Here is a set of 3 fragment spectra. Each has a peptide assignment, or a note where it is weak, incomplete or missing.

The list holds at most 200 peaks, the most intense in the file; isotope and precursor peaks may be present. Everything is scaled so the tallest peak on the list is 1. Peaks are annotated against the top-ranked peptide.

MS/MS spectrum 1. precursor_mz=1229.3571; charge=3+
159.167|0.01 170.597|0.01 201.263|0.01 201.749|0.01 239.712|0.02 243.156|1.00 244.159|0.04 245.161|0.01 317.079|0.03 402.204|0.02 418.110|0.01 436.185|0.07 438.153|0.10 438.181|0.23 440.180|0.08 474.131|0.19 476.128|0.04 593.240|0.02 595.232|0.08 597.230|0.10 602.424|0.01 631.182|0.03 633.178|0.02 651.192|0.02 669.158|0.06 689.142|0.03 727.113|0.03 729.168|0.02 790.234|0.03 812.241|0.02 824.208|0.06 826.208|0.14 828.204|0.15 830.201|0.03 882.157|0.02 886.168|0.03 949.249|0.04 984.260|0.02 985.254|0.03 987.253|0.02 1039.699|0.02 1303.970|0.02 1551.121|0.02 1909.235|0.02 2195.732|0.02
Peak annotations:
mz,ion
243.16,y5²⁺
Best candidate: AAAGPEGAPGARAPLAVVC[+71.0371]LVNLFLTGRLSSAVPALGK (60%)

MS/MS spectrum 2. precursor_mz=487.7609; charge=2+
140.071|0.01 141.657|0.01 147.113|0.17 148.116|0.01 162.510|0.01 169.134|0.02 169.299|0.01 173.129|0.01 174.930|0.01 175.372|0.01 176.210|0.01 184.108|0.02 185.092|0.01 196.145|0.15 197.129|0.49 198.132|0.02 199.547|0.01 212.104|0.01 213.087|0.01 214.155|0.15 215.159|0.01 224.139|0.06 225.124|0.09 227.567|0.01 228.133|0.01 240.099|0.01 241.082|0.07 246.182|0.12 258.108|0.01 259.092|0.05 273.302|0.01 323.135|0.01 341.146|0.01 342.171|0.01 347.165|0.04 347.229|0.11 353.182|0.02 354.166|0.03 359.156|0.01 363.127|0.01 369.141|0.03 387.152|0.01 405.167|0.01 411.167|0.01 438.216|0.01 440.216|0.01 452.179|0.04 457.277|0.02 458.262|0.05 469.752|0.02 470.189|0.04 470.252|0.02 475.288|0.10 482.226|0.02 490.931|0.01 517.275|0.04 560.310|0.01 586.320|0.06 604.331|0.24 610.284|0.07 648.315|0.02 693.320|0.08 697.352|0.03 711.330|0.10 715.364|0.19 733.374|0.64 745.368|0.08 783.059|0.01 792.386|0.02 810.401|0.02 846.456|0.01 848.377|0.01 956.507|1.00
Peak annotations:
mz,ion
147.11,y1
246.18,y2
347.23,y3
475.29,y4
604.33,y5
733.37,y6
846.46,y7
457.28,y4-H2O
458.26,y4-NH3
586.32,y5-H2O
715.36,y6-H2O
224.14,b2-H2O
225.12,b2-NH3
353.18,b3-H2O
354.17,b3-NH3
482.23,b4-H2O
610.28,b5-H2O
711.33,b6-H2O
810.40,b7-H2O
214.16,a2
240.10,int(EQ-H2O)
241.08,int(EE-H2O)
258.11,int(EQ)
259.09,int(EE)
341.15,int(EQT-H2O)
359.16,int(EQT)
369.14,int(EEQ-H2O)
387.15,int(EEQ)
148.12,y1 isotope
215.16,a2 isotope
Best candidate: QIEEQTVK (99%)
Monoisotopic mass: 973.5080 Da; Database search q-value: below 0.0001; From protein: Radixin (Rdx, P26043)

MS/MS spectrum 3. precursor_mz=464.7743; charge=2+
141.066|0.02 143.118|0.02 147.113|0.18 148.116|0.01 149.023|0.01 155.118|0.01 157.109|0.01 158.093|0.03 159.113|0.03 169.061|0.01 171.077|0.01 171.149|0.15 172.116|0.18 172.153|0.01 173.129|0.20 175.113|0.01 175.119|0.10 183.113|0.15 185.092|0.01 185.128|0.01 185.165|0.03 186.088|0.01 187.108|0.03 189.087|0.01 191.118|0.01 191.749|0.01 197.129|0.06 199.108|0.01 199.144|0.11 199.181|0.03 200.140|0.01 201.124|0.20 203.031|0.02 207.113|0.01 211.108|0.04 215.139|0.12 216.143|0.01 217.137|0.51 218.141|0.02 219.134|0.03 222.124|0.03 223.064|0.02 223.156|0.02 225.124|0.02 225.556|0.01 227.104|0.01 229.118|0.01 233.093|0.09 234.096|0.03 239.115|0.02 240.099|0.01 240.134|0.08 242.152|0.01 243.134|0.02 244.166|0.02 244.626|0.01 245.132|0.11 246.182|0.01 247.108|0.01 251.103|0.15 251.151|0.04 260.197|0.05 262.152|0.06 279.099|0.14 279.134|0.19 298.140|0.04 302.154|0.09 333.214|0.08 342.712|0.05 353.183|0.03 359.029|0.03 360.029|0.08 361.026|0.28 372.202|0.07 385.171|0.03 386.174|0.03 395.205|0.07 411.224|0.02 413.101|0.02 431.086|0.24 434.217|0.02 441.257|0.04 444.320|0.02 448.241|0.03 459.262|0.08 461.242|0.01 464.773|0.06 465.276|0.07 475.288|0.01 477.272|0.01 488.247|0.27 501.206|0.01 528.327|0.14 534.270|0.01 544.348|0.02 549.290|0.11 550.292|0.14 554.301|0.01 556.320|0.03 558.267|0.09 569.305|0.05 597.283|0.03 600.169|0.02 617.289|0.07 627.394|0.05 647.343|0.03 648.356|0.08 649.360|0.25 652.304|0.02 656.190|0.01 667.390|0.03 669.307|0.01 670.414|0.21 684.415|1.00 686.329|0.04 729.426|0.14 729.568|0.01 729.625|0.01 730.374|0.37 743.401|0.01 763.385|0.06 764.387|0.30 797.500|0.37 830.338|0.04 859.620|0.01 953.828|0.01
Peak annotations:
mz,ion
147.11,y1
244.17,y2
528.33,y4
627.39,y5
684.42,y6
342.71,y6²⁺
797.50,y7
245.13,b2
302.15,b3
667.39,y6-NH3
217.14,a2
464.77,prec²⁺
441.26,int(GVQR)
148.12,y1 isotope
218.14,a2 isotope
465.28,prec²⁺ isotope
Best candidate: MLGVQRPK (99%)
Monoisotopic mass: 927.5324 Da; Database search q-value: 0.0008; From protein: Myb-binding protein 1A (Mybbp1a, Q7TPV4)

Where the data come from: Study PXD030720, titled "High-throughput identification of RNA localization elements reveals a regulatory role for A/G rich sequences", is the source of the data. The sample originates from Mus musculus. Desthiobiotinylated in vitro transcribed RNA probes on streptavidin beads incubated with differentiated CAD or N2a cell lysate; eluates TCA-precipitated, microwave-assisted trypsin digestion; nanoAcquity UPLC with Q Exactive, HCD; MaxQuant label-free. Proteins were subjected to digestion with trypsin. The measurements were made on Q Exactive HF. Fragments with a clear isotope pattern were recalculated as singly charged ions.